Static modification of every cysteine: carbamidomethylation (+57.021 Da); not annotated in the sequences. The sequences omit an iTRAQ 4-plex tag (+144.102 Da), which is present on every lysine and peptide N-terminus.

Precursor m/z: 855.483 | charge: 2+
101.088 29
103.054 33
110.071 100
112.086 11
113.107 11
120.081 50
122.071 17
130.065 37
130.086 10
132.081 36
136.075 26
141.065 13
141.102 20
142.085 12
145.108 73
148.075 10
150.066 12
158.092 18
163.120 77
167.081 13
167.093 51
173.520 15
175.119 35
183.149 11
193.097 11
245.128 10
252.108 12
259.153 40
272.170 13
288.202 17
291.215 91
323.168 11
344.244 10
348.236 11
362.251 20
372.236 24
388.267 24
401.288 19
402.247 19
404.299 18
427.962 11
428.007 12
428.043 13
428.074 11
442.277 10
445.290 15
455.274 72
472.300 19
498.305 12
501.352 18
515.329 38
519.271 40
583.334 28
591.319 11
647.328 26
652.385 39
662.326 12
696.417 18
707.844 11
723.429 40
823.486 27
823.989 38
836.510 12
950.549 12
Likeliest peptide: NLM(+15.99)QLNLAHNILR (confidence 99%)
Theoretical neutral mass: 1708.9528 Da | Share of listed intensity explained: 46% | Backbone bonds with an ion: 12 of 12 | Source protein: Prolargin (PRELP, P51888) | Neutral mass: 1708.951 Da
Ions assigned: y1 = 175.119, y2 = 288.202, y3 = 401.288, y4 = 515.329, y5 = 652.385, y6 = 723.429, y7 = 836.510, y8 = 950.549, b1 = 259.153, b2 = 372.236, b3 = 519.271, b4 = 647.328, y1-NH3 = 158.092, y4-NH3 = 498.305, b3-CH4SO = 455.274, b4-CH4SO = 583.334, b5-CH4SO = 696.417, a2 = 344.244, parent-CH4SO++ = 823.486, imm H = 110.071, imm R-NH3 = 112.086, tag ion = 145.108, parent-CH4SO++ M+1 = 823.989

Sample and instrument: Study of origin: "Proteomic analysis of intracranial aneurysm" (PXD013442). Sample: Homo sapiens. Conditions of this sample: material: brain vessel tissue; groups in itraq mix: control and three intracranial aneurysm subgroups (pooled). Protein digestion was performed with trypsin. How were the spectra acquired? On LTQ Orbitrap, using HCD.